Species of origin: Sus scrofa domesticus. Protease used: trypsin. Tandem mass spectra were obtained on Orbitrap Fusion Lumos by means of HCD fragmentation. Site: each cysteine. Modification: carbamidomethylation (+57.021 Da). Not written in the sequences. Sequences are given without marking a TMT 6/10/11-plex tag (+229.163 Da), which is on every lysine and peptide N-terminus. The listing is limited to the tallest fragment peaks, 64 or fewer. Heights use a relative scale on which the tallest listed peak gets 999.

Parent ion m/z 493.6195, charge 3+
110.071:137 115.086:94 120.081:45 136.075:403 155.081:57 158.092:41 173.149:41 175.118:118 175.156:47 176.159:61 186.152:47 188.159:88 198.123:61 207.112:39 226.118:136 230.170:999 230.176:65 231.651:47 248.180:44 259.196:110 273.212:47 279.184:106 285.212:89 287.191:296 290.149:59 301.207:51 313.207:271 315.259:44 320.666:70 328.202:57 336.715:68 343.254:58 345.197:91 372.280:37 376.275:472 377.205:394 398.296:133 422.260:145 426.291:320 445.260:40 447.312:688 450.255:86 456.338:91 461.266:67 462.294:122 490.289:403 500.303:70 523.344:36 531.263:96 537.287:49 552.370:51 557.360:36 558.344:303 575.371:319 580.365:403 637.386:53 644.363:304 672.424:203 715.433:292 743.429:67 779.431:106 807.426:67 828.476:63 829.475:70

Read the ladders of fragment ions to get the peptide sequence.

The neutral mass calculated from the precursor m/z 493.6195 and charge 3+ is 1477.837 Da.

The y-ion series, read from the C-terminus, with a start of 19.018 (water plus a proton):
y1 376.275: +357.257 = K(+229.16)
y2 447.312: +71.037 = A
y3 575.371: +128.059 = Q
y4 672.424: +97.053 = P
Going from the last y ion to the whole peptide (MH+): 806.42 = an unread stretch

Starting from a proton (1.007), the b series reads from the N-terminus:
b1 377.205: +376.198 = M(+15.99) with the terminal +229.16
b2 490.289: +113.084 = L/I
b4 644.363: +154.074 = a gap (could be G + P, in either order)
b5 807.426: +163.063 = Y

From these steps alone: M(+15.99)L[gap 154.074]YPQAK. Each L may be isoleucine.

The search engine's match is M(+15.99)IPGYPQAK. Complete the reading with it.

154.074 = PG (calculated 154.074)
The peptide's calculated mass is 1477.837 Da.

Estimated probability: 99%
Fragment assignments:
136.08  Y immonium
230.17  tag ion
328.20  y4-17^2
336.72  y4^2
376.28  y1
377.21  b1
426.29  b2-64
447.31  y2
462.29  a2
490.29  b2
523.34  b3-64
557.36  y3-18
558.34  y3-17
575.37  y3
580.37  b4-64
644.36  b4
672.42  y4
743.43  b5-64
779.43  a5
807.43  b5